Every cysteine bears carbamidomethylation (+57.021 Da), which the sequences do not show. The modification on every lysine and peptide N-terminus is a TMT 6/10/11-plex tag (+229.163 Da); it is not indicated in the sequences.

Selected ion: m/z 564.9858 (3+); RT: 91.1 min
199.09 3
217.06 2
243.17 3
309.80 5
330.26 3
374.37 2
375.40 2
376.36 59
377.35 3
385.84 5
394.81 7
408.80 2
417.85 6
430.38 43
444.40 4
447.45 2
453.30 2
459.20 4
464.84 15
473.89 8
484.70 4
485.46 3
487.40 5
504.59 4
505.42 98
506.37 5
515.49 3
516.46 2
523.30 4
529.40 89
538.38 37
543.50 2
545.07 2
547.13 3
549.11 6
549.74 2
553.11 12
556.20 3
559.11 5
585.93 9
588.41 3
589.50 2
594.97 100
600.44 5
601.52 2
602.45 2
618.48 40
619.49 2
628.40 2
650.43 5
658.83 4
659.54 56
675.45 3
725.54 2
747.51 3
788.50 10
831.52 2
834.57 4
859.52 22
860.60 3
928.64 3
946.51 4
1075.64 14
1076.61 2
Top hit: TEQSLASELEK, confident, 99%
PTMs: only the fixed ones | Elemental formula: C67[13C]8H127N15[15N]2O26 | Calculated mass: 1691.9347 Da | Precursor mass error: +0.5 ppm | Explained intensity: 89% | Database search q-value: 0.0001 | Taxon: Homo sapiens | Measured neutral mass: 1691.936 Da
Explained peaks:
mz,ion
376.36,y_1
505.42,y_2
618.48,y_3
309.80,y_3^2
747.51,y_4
374.37,y_4^2
834.57,y_5
417.85,y_5^2
453.30,y_6^2
553.11,y_8^2
588.41,b_3
675.45,b_4
788.50,b_5
394.81,b_5^2
859.52,b_6
430.38,b_6^2
946.51,b_7
473.89,b_7^2
1075.64,b_8
538.38,b_8^2
594.97,b_9^2
659.54,b_10^2
487.40,y_2-18
600.44,y_3-18
464.84,b_7-18^2
529.40,b_8-18^2
585.93,b_9-18^2
650.43,b_10-18^2
377.35,y_1+i
506.37,y_2+i
601.52,y_3-18+i
619.49,y_3+i
860.60,b_6+i
1076.61,b_8+i

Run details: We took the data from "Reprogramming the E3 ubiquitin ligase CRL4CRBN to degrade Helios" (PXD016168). Sample species: Homo sapiens. Experimental condition: run type: fraction series; strain: Jurkat; material: cells; health: T-cell acute lymphoblastic leukemia cell line; time: 4 hours; tmt channels: vehicle (DMSO) x3, ALV1 1 µM, ALV2 1 µM; fraction: 12. Digestion of the proteins employed trypsin. Acquisition details: instrument Orbitrap Fusion Lumos, fragmentation CID. Fragment masses are of low resolution, good to about 0.5 m/z.